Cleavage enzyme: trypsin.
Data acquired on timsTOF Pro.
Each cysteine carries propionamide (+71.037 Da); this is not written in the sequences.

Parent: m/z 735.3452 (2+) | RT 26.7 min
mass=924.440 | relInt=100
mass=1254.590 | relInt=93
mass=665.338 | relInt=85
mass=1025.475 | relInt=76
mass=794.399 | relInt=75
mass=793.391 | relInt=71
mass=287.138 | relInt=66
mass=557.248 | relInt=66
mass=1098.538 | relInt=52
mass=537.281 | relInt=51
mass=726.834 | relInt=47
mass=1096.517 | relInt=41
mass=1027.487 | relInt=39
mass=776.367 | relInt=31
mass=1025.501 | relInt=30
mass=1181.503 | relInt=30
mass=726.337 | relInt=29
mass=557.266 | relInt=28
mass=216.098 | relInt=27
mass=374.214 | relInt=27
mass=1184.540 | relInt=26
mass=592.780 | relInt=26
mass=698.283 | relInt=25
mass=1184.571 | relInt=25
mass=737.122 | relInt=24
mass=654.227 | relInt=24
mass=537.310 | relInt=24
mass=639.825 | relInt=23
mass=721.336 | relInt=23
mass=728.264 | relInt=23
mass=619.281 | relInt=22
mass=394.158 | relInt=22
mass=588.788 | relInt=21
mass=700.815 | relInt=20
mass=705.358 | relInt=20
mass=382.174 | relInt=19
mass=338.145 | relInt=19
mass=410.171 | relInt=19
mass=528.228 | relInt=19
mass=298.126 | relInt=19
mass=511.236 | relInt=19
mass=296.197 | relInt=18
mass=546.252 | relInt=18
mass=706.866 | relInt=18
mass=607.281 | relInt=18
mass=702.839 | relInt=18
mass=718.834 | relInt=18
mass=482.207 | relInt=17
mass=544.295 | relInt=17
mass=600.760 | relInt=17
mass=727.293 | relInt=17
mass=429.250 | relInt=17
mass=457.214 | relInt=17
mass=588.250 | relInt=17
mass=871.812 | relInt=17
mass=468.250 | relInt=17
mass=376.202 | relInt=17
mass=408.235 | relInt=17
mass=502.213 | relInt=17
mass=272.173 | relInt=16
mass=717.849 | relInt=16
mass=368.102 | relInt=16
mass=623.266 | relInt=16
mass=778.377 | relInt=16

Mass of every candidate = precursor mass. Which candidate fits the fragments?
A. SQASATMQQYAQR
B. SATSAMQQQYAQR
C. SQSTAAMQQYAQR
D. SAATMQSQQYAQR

A, which is SQASATMQQYAQR. Matches (b and y ions) = 11 for A, 4 for B, 8 for C and 4 for D.

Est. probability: 99%
Marked peaks:
m/z 216.098: b2+
m/z 287.138: b3+
m/z 374.214: y3+
m/z 537.281: y4+
m/z 546.252: b6+
m/z 619.281: y11-NH3++
m/z 665.338: y5+
m/z 726.337: p-H2O++
m/z 726.834: p-NH3++
m/z 776.367: y6-NH3+
m/z 793.391: y6+
m/z 924.440: y7+
m/z 1025.475: y8+
m/z 1096.517: y9+
m/z 1254.590: y11+